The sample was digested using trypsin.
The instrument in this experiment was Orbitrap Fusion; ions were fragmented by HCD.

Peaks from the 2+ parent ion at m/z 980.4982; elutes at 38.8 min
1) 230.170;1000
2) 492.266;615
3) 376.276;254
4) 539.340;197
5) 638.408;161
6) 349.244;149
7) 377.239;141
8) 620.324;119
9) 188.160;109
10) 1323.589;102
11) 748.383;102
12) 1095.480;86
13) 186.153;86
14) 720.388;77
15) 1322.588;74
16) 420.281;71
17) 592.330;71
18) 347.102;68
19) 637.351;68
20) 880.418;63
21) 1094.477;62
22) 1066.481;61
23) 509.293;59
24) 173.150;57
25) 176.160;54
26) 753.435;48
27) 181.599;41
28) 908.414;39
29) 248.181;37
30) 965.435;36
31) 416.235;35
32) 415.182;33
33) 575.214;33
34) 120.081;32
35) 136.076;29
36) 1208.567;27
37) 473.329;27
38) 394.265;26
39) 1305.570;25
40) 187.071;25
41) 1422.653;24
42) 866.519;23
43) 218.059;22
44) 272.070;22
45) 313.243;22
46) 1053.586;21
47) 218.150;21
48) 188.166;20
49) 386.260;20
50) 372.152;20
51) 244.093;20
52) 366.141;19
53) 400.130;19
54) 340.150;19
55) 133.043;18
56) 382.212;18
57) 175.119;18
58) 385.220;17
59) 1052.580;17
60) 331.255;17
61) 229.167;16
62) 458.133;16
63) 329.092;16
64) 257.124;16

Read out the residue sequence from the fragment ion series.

Precursor: m/z 980.4982; charge: 2+; neutral mass: 1958.982 Da.

Beginning at water plus a proton (19.018), read the y ions from the C-terminus:
y1 376.276: +357.258 = K(+229.16)
y2 539.340: +163.064 = Y
y3 638.408: +99.068 = V
y4 753.435: +115.027 = D
y5 866.519: +113.084 = L/I
y ion 1052.580: +186.061 = a gap consistent with W, or A + D, or E + G
Last y -> MH+ (whole peptide): 907.41 = an unresolved gap

b series read N-terminus first; origin at a proton (1.007):
b1 377.239: +376.232 = F with the terminal +229.16
b2 492.266: +115.027 = D
b3 620.324: +128.058 = Q
b4 748.383: +128.059 = Q
b5 908.414: +160.031 = C(+57.02)
b6 965.435: +57.021 = G
b7 1094.477: +129.042 = E
b9 1322.588: +228.111 = a gap consistent with D + L/I, or E + V, or M + P
Difference between MH+ less water and the last b ion: 619.39 = an unresolved gap

The assignment is (+229.16)-FDQQC(+57.02)GELDVYK(+229.16), and calculation gives its mass as 1958.981 Da. Note that the steps do not separate L from I.

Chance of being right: 0.99
Peak annotations:
ion	m/z
immonium F	120.081
immonium C(cam)	133.043
immonium Y	136.076
int(GE)	187.071
int(C(+57.02)G)	218.059
cleaved tag	230.170
int(DQ)	244.093
int(QQ)	257.124
int(C(+57.02)GE-H2O)	329.092
int(C(+57.02)GE)	347.102
a1	349.244
int(DQQ)	372.152
y1	376.276
b1	377.239
int(GELD)	415.182
b2	492.266
y2	539.340
a3	592.330
b3	620.324
y3	638.408
a4	720.388
b4	748.383
y4	753.435
y5	866.519
a5	880.418
b5	908.414
b6	965.435
y7	1052.580
y7 iso1	1053.586
a7	1066.481
b7	1094.477
b9-NH3	1305.570
b9	1322.588
b9 iso1	1323.589